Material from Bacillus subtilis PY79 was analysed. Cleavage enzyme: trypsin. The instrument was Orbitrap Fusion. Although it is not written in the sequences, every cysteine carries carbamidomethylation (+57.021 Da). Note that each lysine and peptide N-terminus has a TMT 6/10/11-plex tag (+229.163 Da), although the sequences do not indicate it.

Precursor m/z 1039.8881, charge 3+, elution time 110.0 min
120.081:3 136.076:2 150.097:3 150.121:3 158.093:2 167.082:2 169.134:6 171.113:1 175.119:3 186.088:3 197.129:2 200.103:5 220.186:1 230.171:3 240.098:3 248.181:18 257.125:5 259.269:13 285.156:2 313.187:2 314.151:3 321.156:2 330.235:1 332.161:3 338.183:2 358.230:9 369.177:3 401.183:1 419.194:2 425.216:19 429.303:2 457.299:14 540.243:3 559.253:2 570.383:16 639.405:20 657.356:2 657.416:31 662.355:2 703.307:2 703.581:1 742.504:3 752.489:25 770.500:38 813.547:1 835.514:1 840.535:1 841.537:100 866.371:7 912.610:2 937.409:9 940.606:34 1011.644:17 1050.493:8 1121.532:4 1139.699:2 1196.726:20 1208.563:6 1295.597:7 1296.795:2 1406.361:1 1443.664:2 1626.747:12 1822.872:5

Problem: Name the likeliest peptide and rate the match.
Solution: QVISLAVAQGVPVPSFSSALAYYDSYR, probability 0.99

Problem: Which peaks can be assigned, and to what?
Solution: imm(F) (120.081); imm(Y) (136.076); y1-NH3 (158.093); int VP-CO (169.134); int AV (171.113); y1 (175.119); int QG (186.088); int VP (197.129); int AQ (200.103); cleaved tag (230.171); int AQG (257.125); int QGV (285.156); int PSF-H2O (314.151); y2-NH3 (321.156); a1 (330.235); int PSF (332.161); y2 (338.183); b1 (358.230); int PSFS (419.194); y3 (425.216); a2 (429.303); b2 (457.299); y4 (540.243); b3 (570.383); b4-H2O (639.405); b4 (657.416); y5 (703.307); a5 (742.504); b5-H2O (752.489); b5 (770.500); a6 (813.547); b6 (841.537); y6 (866.371); a7 (912.610); y7 (937.409); b7 (940.606); b8 (1011.644); y8 (1050.493); y9 (1121.532); b9 (1139.699); b10 (1196.726); y10 (1208.563); y11 (1295.597); y14 (1626.747); y16 (1822.872)

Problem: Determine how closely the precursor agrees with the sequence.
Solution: The expected m/z is 1039.8868, making the error +1.3 ppm.

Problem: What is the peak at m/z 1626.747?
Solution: m/z: 1626.747 | Ion: y14 | Description: the last 14 residues (PSFSSALAYYDSYR), charge 1+

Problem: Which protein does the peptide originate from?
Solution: 6-phosphogluconate dehydrogenase, NADP(+)-dependent, decarboxylating (gndA, P80859), residues 407 to 433.

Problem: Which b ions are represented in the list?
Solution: b1, b2, b3, b4, b5, b6, b7, b8, b9 and b10.